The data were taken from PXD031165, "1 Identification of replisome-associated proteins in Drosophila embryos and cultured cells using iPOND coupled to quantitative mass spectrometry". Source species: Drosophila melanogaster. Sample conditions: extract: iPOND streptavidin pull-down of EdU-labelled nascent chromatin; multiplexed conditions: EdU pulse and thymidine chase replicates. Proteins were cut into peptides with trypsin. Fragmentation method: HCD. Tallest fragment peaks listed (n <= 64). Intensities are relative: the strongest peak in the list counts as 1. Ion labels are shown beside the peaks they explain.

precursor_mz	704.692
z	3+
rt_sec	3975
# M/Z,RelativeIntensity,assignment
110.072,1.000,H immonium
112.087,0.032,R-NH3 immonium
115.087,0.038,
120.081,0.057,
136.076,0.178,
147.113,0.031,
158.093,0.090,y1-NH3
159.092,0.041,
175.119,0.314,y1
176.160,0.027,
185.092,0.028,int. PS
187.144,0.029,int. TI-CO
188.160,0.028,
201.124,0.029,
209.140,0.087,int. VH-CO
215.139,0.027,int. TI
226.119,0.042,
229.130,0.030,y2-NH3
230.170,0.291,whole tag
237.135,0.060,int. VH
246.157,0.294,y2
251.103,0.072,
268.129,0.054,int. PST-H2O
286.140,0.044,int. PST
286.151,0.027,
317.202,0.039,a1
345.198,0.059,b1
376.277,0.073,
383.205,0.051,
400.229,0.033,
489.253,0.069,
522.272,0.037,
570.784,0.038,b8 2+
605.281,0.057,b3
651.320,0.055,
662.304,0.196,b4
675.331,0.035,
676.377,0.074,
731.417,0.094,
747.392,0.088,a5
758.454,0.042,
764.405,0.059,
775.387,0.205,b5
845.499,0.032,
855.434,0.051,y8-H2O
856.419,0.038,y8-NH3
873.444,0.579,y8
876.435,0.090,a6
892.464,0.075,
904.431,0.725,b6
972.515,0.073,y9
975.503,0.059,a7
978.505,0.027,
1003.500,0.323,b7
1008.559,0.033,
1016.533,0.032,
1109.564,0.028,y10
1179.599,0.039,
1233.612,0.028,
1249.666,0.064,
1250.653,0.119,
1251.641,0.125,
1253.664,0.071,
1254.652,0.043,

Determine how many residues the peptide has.
It contains 17 residues.

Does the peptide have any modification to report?
Yes, it carries a TMT 6/10/11-plex tag on the N-terminus.

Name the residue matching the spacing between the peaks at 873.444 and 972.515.
With a residue mass of 99.068, valine (V) matches the gap of 99.071.

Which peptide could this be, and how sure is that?
(+229.16)-DMEGLEVHVPSTINDAR, probability 99%

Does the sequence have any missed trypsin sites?
None were missed.

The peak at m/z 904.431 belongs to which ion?
The peak at m/z 904.431 is b6: the first 6 residues (DMEGLE), charge 1+.

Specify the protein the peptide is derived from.
Adrenodoxin-like protein 2, mitochondrial (Fdx2, Q8SZA8), residues 134 to 150.